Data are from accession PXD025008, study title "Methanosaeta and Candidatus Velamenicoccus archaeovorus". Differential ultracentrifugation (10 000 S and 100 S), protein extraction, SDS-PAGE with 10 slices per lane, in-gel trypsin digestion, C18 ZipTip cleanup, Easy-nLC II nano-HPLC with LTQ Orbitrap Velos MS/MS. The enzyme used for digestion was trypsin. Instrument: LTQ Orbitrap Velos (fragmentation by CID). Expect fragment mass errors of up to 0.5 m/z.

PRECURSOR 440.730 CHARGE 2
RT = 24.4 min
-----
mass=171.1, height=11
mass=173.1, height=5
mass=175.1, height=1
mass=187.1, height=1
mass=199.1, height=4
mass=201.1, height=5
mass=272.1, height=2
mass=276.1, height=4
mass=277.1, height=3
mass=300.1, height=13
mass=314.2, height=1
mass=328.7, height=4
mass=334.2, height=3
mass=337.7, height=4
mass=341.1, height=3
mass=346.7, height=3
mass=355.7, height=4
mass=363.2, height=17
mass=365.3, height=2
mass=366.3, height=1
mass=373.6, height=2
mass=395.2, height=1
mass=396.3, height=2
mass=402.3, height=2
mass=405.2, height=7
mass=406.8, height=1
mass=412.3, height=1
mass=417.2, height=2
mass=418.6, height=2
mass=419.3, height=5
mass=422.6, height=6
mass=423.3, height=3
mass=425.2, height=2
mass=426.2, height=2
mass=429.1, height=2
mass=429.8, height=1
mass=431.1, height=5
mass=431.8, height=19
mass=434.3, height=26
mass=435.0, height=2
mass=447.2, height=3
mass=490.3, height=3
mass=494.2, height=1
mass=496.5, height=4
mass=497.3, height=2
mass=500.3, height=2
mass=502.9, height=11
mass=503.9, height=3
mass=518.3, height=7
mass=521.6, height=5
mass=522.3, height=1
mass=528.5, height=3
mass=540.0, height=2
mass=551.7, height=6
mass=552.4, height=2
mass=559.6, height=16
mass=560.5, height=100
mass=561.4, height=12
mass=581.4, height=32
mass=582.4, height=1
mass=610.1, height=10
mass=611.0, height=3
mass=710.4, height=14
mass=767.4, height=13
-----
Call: LGEFASTR, probability 99%
Modified residues: none
Calculated monoisotopic mass: 879.4450 Da
Explained intensity: 38%
Cleavages seen: 6 of 7
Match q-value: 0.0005
Observed mass: 879.445 Da
Order taken from the database: T7-R8
Peaks accounted for:
276.1: y2+
363.2: y3+
434.3: y4+
581.4: y5+
710.4: y6+
767.4: y7+
171.1: b2+
300.1: b3+
447.2: b4+
518.3: b5+
419.3: a4+
490.3: a5+
431.8: precursor-H2O++
582.4: y5+ isotope